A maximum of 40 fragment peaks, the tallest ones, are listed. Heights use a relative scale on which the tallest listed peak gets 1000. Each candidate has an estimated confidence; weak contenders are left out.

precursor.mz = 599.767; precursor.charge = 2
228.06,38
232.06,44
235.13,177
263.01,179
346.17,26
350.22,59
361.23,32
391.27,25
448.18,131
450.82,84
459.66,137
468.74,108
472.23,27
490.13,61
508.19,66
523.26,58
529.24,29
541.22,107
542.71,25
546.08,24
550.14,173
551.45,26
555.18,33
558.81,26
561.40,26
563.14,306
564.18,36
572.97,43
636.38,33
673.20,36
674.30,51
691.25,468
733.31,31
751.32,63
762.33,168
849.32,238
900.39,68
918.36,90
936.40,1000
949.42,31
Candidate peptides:
1. VYSSAQDSEGR (high)
Molecular formula: C48H75N15O21 | Calculated mass: 1197.5262 Da | Matched intensity: 88% | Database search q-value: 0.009 | Termini: one end was not made by the enzyme
Peak labels: 936.40 is y9; 691.25 is y6; 563.14 is y5; 849.32 is y8; 263.01 is b2; 235.13 is a2; 550.14 is y10^2; 762.33 is y7; 459.66 is y9-H2O^2; 448.18 is y4; 468.74 is y9^2; 541.22 is y10-H2O^2; 918.36 is y9-H2O; 508.19 is b5; 751.32 is b7; 490.13 is b5-H2O; 350.22 is b3; 674.30 is y6-NH3; 232.06 is y2; 564.18 is y5 13C; 673.20 is y6-H2O; 636.38 is b6; 361.23 is y3; 733.31 is b7-H2O; 949.42 is b9-H2O; 346.17 is y6^2; 546.08 is y5-NH3

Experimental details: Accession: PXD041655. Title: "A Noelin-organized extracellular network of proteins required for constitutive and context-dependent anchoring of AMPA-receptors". Species in the dataset: Mus musculus and Rattus norvegicus. Brain membranes solubilized in ComplexioLyte buffers, immunoprecipitated, run briefly on SDS-PAGE, silver-stained lanes cut into 2-3 sections, in-gel trypsin digestion; nanoLC C18 acetic acid/acetonitrile gradient, Orbitrap Elite positive mode, top-10 CID. Sample details: method: Orbitrap Elite, nanoLC-MS/MS, CID top-10, positive; genotype: wild type; treatment: affinity purification with anti-His-tag antibody. The peptides result from digestion with trypsin. The data were collected using CID fragmentation. The fragment scans are low resolution (about ±0.5 m/z).